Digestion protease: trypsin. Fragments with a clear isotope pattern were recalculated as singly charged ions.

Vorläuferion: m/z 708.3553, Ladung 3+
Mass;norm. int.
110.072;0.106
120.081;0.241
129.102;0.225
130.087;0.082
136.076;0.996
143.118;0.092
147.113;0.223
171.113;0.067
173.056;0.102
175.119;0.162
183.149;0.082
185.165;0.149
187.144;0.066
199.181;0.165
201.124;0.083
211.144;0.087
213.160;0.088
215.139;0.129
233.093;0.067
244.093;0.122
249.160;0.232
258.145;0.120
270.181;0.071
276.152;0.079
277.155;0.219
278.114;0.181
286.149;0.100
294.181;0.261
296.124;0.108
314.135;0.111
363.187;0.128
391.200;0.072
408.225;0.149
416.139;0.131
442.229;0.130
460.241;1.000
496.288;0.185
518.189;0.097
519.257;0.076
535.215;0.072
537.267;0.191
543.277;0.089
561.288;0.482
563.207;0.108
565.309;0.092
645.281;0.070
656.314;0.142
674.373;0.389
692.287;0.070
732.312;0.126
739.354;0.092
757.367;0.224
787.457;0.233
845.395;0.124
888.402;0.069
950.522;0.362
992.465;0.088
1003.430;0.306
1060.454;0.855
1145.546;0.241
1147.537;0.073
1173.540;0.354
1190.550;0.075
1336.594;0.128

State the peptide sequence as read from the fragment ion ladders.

The precursor appears at m/z 708.3553 with charge 3+; its neutral mass is 2122.044 Da.

Series: y; read from: C-terminus; start: water plus a proton (19.018):
y1 147.113: +128.095 = K
y2 276.152: +129.039 = E
y3 363.187: +87.035 = S
y4 460.241: +97.054 = P
y5 561.288: +101.047 = T
y6 674.373: +113.085 = L/I
y7 787.457: +113.084 = L/I
y8 950.522: +163.065 = Y
MH+ exceeds the last y ion by 1172.53, corresponding to an unresolved gap

b ladder (N-terminus first), start = proton (1.007):
b2 286.149: +285.142 = possibly E + R, or V + W (order not shown)
b4 496.288: +210.139 = possibly L/I + P (order not shown)
b5 656.314: +160.026 = C(+57.02)
b6 757.367: +101.053 = T
b7 888.402: +131.035 = M
b8 1003.430: +115.028 = D
b9 1060.454: +57.024 = G
b10 1173.540: +113.086 = L/I
b11 1336.594: +163.054 = Y

These singly charged ions give only part of the sequence: [gap 285.142][gap 210.139]C(+57.02)TMDGLYLLTPSEK. Read L as L or I.

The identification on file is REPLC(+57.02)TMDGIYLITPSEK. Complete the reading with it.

- RE: calculated 285.144, observed 285.142
- PL: calculated 210.137, observed 210.139
Total: 2122.044 Da calculated, 2122.044 Da from the precursor.

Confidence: 99%
Peak assignments: 460.241 y4 | 136.076 imm Y | 1060.454 b9 | 561.288 y5 | 674.373 y6 | 950.522 y8 | 1173.540 b10 | 1003.430 b8 | 1145.546 a10 | 787.457 y7 | 249.160 int(IY-CO) | 129.102 y1-H2O | 757.367 b6 | 147.113 y1 | 277.155 int(IY) | 496.288 b4 | 656.314 b5 | 442.229 y4-H2O | 215.139 int(IT) | 1336.594 b11 | 363.187 y3 | 258.145 y2-H2O | 314.135 int(PSE) | 296.124 int(PSE-H2O) | 173.056 int(DG) | 286.149 b2 | 143.118 int(GI-CO) | 739.354 b6-H2O | 543.277 y5-H2O | 211.144 int(PL) | 130.087 y1-NH3 | 183.149 int(PL-CO) | 276.152 y2 | 888.402 b7 | 233.093 int(TM) | 171.113 int(GI) | 187.144 int(IT-CO)